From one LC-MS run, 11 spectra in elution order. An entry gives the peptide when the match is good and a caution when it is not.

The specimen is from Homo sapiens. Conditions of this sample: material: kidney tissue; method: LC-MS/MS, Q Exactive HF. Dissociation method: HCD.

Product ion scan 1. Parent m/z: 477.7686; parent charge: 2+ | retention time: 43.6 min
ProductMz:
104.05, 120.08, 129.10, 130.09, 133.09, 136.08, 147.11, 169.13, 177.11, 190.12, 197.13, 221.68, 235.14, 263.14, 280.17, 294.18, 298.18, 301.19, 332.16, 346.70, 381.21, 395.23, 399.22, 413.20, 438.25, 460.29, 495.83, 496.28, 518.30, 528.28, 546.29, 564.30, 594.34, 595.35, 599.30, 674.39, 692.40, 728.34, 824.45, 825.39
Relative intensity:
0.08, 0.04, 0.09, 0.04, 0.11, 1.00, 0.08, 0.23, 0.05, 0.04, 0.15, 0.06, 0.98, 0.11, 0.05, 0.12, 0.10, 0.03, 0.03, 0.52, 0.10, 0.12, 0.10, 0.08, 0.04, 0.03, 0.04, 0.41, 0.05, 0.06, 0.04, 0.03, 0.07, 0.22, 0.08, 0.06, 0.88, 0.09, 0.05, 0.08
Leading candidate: YVPVTTFK
Probability correct: 99%
Elemental formula: C47H71N9O12
Annotation:
Imm-F	120.08
y1-H2O	129.10
y1-NH3	130.09
Imm-Y	136.08
y1	147.11
int(VP-CO)	169.13
int(VP)	197.13
a2	235.14
b2	263.14
y2	294.18
y5²⁺	298.18
y6²⁺	346.70
y3	395.23
int(PVTT)	399.22
y4	496.28
int(PVTTF)	546.29
y5	595.35
y6-H2O	674.39
y6	692.40

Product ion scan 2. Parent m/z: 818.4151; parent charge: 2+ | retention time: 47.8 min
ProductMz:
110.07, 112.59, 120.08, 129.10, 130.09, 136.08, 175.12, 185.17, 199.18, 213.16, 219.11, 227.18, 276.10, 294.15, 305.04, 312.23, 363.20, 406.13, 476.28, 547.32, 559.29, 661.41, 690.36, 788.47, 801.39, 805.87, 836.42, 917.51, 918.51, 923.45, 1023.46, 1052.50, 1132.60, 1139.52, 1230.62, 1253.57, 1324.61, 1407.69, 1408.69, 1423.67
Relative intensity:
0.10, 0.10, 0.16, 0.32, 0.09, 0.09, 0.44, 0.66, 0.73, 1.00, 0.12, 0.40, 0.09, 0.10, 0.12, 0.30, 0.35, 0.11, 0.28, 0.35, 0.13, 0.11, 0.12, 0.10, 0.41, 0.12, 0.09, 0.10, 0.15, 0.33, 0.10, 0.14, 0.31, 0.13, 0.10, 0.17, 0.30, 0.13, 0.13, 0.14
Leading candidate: VLVANSESTLMNTEK
Probability correct: 99%
Elemental formula: C68H118N18O26S
Annotation:
y1-H2O	129.10
y1-NH3	130.09
a2	185.17
b2	213.16
b3	312.23
y7	836.42
y8	923.45
y9	1052.50
y10	1139.52
y11	1253.57
y12	1324.61
y13	1423.67

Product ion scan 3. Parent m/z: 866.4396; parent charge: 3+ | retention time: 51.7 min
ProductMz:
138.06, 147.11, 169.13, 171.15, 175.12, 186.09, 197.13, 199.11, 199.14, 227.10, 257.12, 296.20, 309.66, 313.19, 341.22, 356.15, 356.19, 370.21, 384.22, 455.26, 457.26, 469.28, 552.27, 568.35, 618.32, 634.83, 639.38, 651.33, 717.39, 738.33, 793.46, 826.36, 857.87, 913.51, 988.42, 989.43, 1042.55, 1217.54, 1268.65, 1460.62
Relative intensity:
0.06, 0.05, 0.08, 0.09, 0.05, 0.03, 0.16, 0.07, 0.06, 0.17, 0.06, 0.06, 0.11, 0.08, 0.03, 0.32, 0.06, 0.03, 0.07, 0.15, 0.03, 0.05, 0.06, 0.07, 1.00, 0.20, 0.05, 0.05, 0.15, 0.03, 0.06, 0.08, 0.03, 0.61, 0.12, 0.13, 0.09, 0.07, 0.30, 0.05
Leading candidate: VVNAAIATASSASGEPEEPVVPSTTRG
Probability correct: 90%
Elemental formula: C109H181N31O42
Annotation:
int(PV-CO)	169.13
a2	171.15
int(NA)	186.09
int(PV)	197.13
int(EP-CO)	199.11
b2	199.14
int(EP)	227.10
int(NAA)	257.12
int(PVV)	296.20
y6²⁺	309.66
b3	313.19
int(EPE)	356.15
int(VNAA)	356.19
int(NAAI)	370.21
b4	384.22
b5	455.26
y9²⁺	457.26
int(PEEPV)	552.27
b6	568.35
y6	618.32
y12²⁺	634.83
b7	639.38
int(PEEPVV)	651.33
y7	717.39
b9-H2O	793.46
y9	913.51
y10	1042.55
y12	1268.65

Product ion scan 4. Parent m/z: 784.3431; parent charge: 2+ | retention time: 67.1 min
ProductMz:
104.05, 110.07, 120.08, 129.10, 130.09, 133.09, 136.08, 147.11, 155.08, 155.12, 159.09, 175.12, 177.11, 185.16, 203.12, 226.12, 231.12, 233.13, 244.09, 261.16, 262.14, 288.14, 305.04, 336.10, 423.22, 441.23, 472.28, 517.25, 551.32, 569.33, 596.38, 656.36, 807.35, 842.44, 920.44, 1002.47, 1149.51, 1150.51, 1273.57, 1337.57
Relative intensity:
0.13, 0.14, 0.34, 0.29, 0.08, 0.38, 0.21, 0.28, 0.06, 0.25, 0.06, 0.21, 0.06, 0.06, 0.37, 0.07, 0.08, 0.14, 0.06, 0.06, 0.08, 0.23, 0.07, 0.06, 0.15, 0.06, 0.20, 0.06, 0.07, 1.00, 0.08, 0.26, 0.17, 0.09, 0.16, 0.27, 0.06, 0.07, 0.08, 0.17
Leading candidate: VMGMM(ox)C(cam)WSPPLDK
Probability correct: 98%
Elemental formula: C67H106N16O19S4
Annotation:
Imm-M	104.05
y1-H2O	129.10
y1-NH3	130.09
y1	147.11
Imm-W	159.09
a2	203.12
b2	231.12
y2	262.14
b3	288.14
int(GMM(ox))	336.10
int(PPLD)	423.22
y4	472.28
y5-H2O	551.32
y5	569.33
y6	656.36
y7	842.44
y8	1002.47
y9	1149.51
y9+i	1150.51
y11-CH4SO	1273.57
y11	1337.57

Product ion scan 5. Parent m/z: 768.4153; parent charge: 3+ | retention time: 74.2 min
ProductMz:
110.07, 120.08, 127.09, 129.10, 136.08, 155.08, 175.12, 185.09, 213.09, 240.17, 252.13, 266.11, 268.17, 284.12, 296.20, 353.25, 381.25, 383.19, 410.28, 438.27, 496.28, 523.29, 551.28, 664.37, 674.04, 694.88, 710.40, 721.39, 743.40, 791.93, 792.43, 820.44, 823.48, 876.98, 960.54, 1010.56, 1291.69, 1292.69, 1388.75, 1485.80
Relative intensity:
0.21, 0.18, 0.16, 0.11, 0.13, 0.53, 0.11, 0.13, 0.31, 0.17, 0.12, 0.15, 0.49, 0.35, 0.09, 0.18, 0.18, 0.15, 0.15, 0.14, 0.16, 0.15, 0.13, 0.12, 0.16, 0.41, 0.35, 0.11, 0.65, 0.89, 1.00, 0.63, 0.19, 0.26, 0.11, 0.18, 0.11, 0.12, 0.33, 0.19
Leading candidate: N(deam)PAPGILGPPPPSFHLGGPAVGPR
Probability correct: 99%
Elemental formula: C107H163N29O28
Annotation:
Imm-H	110.07
Imm-F	120.08
int(PG-CO)	127.09
int(PG)	155.08
y1	175.12
a2	185.09
b2	213.09
int(GPP)	252.13
b3-H2O	266.11
int(PGI)	268.17
b3	284.12
int(PGIL)	381.25
int(PGILG)	438.27
a6	523.29
b6	551.28
b7	664.37
y21³⁺	674.04
y14²⁺	694.88
y8	710.40
b8	721.39
y15²⁺	743.40
y16²⁺	791.93
y16²⁺+i	792.43
y17²⁺	820.44
y9	823.48
y18²⁺	876.98
y10	960.54
y21²⁺	1010.56
y13	1291.69
y13+i	1292.69
y14	1388.75
y15	1485.80

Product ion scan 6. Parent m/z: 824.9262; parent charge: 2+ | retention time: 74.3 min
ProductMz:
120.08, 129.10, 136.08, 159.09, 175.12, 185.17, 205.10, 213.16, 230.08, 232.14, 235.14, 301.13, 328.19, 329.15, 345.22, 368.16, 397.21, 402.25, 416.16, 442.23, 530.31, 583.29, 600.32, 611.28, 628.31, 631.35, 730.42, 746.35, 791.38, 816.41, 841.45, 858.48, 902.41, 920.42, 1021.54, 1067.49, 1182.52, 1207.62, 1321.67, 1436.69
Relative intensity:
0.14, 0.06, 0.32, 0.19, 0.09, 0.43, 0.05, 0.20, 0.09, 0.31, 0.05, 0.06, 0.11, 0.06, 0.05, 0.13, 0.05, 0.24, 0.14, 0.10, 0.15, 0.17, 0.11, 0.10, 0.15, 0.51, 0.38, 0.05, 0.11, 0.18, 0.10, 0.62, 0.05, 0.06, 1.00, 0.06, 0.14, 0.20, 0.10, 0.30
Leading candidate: LVDNWYQVTQGIGR
Probability correct: 99%
Elemental formula: C74H113N21O22
Annotation:
Imm-Y	136.08
Imm-W	159.09
y1	175.12
a2	185.17
b2	213.16
int(DN)	230.08
y2	232.14
int(NW)	301.13
b3	328.19
int(VDN)	329.15
y3	345.22
y4	402.25
int(DNW)	416.16
b4	442.23
y5	530.31
a5	600.32
b5-NH3	611.28
b5	628.31
y6	631.35
y7	730.42
b6	791.38
p-NH3²⁺	816.41
y8-NH3	841.45
y8	858.48
b7-NH3	902.41
y9	1021.54
y10	1207.62
y11	1321.67
y12	1436.69

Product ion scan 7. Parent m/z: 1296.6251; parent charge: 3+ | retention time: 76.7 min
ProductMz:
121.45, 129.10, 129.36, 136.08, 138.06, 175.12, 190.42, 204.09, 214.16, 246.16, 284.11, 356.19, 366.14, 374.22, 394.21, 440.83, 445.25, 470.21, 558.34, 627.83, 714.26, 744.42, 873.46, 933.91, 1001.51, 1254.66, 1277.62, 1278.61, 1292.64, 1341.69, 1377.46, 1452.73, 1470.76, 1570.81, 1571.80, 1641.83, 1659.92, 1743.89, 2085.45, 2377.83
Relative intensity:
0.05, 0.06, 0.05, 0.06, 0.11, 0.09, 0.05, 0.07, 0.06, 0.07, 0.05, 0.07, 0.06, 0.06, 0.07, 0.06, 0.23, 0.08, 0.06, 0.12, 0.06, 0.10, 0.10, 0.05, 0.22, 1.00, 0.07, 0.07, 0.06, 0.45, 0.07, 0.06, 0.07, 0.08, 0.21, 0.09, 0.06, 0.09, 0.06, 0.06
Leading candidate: KQLN(deam)MQGTAQEKEESDVDLTATQSPGVQEWLAQAR
Probability correct: 25%
Lower-ranked matches: KQ(deam)LNMQGTAQEKEESDVDLTATQSPGVQEWLAQAR 20%; KQLNMQ(deam)GTAQEKEESDVDLTATQSPGVQEWLAQAR 15%; KQLNMQGTAQ(deam)EKEESDVDLTATQSPGVQEWLAQAR 15%
Annotation (first sequence):
y1	175.12
y2	246.16
y3	374.22
y4	445.25
y5	558.34
y11²⁺	627.83
y6	744.42
y7	873.46
y8	1001.51
y11	1254.66
y12	1341.69
y13-NH3	1452.73
y14	1570.81
y15	1641.83

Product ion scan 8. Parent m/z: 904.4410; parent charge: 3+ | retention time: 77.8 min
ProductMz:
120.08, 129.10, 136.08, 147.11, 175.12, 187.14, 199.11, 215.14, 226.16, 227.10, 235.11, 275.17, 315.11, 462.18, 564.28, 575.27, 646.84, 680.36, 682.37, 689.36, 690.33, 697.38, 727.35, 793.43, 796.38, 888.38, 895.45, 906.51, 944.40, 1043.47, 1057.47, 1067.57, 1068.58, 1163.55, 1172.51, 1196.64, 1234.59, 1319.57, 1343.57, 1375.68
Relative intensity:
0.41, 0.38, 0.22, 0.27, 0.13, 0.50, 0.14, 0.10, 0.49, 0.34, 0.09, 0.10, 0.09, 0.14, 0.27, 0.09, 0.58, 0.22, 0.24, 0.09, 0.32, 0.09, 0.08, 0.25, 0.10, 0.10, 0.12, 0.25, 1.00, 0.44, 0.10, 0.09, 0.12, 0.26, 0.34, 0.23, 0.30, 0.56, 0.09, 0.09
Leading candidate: PEPKPMIIGTNNVFEVGC(cam)YSQAMK at M+1
Probability correct: 90%
Elemental formula: C119H188N30O36S3
Annotation:
Imm-F	120.08
y1-H2O	129.10
Imm-Y	136.08
y1	147.11
a2	199.11
int(PK)	226.16
b2	227.10
y5	564.28
b12²⁺	646.84
y6	727.35
b7	793.43
b8	906.51
y8	944.40
y9	1043.47
y10	1172.51
y11	1319.57

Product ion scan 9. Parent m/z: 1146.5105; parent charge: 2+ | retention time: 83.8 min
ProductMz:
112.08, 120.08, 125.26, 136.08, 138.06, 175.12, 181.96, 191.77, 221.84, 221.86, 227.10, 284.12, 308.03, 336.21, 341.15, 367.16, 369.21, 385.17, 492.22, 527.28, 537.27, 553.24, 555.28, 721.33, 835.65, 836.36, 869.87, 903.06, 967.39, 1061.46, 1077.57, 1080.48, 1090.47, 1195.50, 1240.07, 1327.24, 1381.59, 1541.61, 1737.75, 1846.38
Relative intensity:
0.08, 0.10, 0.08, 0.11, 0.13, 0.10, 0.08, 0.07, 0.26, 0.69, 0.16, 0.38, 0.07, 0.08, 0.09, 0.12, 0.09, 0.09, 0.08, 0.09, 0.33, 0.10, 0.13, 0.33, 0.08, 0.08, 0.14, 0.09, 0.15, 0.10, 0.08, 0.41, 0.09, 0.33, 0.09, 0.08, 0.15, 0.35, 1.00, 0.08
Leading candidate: LGPEGTPVC(cam)WDLMDQTGEMR
Probability correct: 99%
Elemental formula: C96H150N26O33S3
Annotation:
y1	175.12
int(PE)	227.10
int(GPE)	284.12
int(GPEG)	341.15
int(PEGT)	385.17
y4	492.22
a6	527.28
b6-H2O	537.27
b6	555.28
y6	721.33
y7	836.36
y8	967.39
y18²⁺	1061.46
y9	1080.48
y10	1195.50
y11	1381.59
y12	1541.61
y14	1737.75

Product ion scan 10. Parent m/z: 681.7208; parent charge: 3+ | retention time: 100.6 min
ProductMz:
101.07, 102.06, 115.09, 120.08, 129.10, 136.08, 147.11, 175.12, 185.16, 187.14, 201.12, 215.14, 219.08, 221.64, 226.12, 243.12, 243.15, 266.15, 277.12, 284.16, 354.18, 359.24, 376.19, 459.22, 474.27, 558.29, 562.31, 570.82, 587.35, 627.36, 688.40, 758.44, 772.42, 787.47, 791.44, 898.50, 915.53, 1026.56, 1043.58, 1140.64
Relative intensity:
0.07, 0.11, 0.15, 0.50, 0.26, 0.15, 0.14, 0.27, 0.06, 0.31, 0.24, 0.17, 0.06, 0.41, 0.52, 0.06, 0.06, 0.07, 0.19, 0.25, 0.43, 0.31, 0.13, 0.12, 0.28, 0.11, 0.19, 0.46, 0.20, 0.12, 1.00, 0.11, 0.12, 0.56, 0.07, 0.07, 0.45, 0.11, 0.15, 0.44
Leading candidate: LTSLFEVLPQQVTIDAIR
Probability correct: 99%
Elemental formula: C93H155N23O28
Annotation:
Imm-Q	101.07
Imm-E	102.06
Imm-F	120.08
y1	175.12
a2	187.14
int(SL)	201.12
b2	215.14
int(PQ)	226.12
int(FE)	277.12
b3-H2O	284.16
int(PQQ)	354.18
y3	359.24
int(FEV)	376.19
y4	474.27
y10-NH3²⁺	562.31
y10²⁺	570.82
y5	587.35
y11²⁺	627.36
y6	688.40
b7-H2O	772.42
y7	787.47
y8-NH3	898.50
y8	915.53
y9-NH3	1026.56
y9	1043.58
y10	1140.64

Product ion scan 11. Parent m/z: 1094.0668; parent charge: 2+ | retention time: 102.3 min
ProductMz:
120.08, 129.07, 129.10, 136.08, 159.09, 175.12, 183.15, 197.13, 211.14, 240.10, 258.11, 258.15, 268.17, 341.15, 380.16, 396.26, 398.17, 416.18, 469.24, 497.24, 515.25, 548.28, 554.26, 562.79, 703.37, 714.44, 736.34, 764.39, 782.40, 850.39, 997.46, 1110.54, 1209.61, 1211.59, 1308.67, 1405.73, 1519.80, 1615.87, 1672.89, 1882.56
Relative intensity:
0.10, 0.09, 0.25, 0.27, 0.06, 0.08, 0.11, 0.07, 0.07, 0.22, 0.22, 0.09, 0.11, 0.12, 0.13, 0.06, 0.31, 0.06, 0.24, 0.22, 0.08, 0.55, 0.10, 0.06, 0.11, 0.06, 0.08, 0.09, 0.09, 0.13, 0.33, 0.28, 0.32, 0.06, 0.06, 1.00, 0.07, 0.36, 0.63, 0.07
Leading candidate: EQTGVGPLPVVLFNGMPFER
Probability correct: 99%
Elemental formula: C100H155N25O28S
Annotation:
Imm-F	120.08
y1	175.12
int(PL-CO)	183.15
int(PV)	197.13
int(PL)	211.14
b2-H2O	240.10
b2	258.11
int(TGV)	258.15
int(GPL)	268.17
b3-H2O	341.15
b4-H2O	398.17
b4	416.18
b5-H2O	497.24
b5	515.25
y4	548.28
b6-H2O	554.26
y12²⁺	703.37
y6	736.34
b8-H2O	764.39
b8	782.40
y7	850.39
y8	997.46
y9	1110.54
y10	1209.61
y11	1308.67
y12	1405.73
y14	1615.87
y15	1672.89